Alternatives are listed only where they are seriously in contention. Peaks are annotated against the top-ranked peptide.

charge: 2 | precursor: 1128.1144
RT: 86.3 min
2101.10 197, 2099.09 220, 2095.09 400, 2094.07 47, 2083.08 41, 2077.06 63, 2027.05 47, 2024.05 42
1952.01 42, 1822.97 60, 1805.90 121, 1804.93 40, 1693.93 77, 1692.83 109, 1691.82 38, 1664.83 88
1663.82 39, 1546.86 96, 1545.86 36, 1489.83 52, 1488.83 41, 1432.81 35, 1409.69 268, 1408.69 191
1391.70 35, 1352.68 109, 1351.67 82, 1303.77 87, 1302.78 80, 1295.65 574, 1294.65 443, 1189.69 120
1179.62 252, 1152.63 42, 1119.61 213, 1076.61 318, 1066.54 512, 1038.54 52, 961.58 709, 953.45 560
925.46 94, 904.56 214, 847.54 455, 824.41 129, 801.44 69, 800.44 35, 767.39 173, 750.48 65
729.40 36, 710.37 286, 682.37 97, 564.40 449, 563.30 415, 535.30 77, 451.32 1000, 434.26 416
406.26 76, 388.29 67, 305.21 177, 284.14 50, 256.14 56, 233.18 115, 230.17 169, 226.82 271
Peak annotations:
y(1) 451.32
y(2) 564.40
y(3) 750.48
y(4) 847.54
y(5) 904.56
y(6) 961.58
y(7) 1076.61
y(8) 1189.69
y(9) 1302.78
y(11) 1488.83
y(12) 1545.86
b(1) 434.26
b(2) 563.30
b(3) 710.37
b(4) 767.39
b(5) 824.41
b(6) 953.45
b(7) 1066.54
b(8) 1179.62
b(9) 1294.65
b(10) 1351.67
b(11) 1408.69
b(13) 1691.82
a(1) 406.26
a(2) 535.30
a(3) 682.37
a(6) 925.46
a(7) 1038.54
a(13) 1663.82
precursor-NH3^2 1119.61
internal-PW-CO 256.14
internal-PW 284.14
intact tag 305.21
b(9) iso1 1295.65
y(9) iso1 1303.77
b(10) iso1 1352.68
b(11) iso1 1409.69
y(11) iso1 1489.83
Candidates, best first: {"(+304.21)-EEFGGELIDGGPWLK(+304.21)": "99%"}
Mods: a TMTpro tag on the N-terminus and a TMTpro tag on K15; Formula: C92[13C]14H161N19[15N]4O30; Theoretical neutral mass: 2254.2131 Da; Mass error: +0.5 ppm; Cleavages seen: 14 of 14; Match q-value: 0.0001; Neutral mass: 2254.214 Da

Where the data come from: enzyme=trypsin. The mass spectrometer used for acquisition was Orbitrap Fusion Lumos.